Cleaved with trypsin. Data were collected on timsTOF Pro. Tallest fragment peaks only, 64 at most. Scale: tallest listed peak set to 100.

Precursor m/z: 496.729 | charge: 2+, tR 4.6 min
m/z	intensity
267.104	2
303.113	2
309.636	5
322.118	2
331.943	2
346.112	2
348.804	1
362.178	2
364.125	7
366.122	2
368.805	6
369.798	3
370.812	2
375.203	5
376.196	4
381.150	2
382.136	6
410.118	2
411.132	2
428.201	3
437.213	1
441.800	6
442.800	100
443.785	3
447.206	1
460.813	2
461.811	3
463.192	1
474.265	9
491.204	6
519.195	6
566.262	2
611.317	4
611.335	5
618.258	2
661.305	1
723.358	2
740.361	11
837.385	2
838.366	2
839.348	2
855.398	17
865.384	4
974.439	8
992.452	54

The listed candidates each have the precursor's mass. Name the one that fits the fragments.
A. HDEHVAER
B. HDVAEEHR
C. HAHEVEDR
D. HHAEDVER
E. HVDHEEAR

HDEHVAER (A).

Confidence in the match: 99%
Matched peaks: 309.64: b5++ | 362.18: y6-NH3++ | 364.13: b3-H2O | 375.20: y3 | 382.14: b3 | 428.20: y7++ | 437.21: internal EHVA | 474.27: y4 | 519.20: b4 | 611.32: y5 | 618.26: b5 | 740.36: y6 | 837.39: y7-H2O | 838.37: y7-NH3 | 855.40: y7 | 992.45: prec